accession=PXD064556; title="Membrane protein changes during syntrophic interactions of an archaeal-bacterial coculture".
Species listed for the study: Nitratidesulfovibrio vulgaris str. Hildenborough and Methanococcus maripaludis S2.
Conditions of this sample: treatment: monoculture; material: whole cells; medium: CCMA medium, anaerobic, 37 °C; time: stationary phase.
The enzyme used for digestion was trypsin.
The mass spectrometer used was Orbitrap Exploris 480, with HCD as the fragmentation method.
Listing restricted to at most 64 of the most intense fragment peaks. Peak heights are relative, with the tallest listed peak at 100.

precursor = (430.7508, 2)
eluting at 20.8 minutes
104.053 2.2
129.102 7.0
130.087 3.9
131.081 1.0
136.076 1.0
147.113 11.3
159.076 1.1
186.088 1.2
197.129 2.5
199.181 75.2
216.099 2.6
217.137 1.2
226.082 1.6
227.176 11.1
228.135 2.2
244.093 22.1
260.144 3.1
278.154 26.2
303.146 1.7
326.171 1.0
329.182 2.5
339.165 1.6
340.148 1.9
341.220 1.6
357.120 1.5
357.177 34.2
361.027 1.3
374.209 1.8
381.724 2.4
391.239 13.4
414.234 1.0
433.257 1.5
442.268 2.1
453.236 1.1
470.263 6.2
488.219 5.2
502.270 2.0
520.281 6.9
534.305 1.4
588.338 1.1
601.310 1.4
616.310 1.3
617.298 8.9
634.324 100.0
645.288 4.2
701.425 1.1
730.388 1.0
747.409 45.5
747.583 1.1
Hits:
#1 LINEIMK, probability 0.99
Molecular formula: C38H69N9O11S; Backbone bonds with an ion: 6 of 6; Species: Methanococcus maripaludis; Observed mass: 859.487 Da
Peak annotations:
| m/z | ion |
|---|---|
| 147.113 | y1 |
| 278.154 | y2 |
| 391.239 | y3 |
| 520.281 | y4 |
| 634.324 | y5 |
| 747.409 | y6 |
| 374.209 | y6^2+ |
| 227.176 | b2 |
| 341.220 | b3 |
| 470.263 | b4 |
| 129.102 | y1-H2O |
| 130.087 | y1-NH3 |
| 260.144 | y2-H2O |
| 502.270 | y4-H2O |
| 616.310 | y5-H2O |
| 617.298 | y5-NH3 |
| 730.388 | y6-NH3 |
| 453.236 | b4-NH3 |
| 199.181 | a2 |
| 442.268 | a4 |
| 216.099 | int NE-CO |
| 226.082 | int NE-H2O |
| 228.135 | int IN |
| 244.093 | int NE |
| 339.165 | int INE-H2O |
| 357.177 | int INE |
| 488.219 | int NEIM |
| 104.053 | imm M |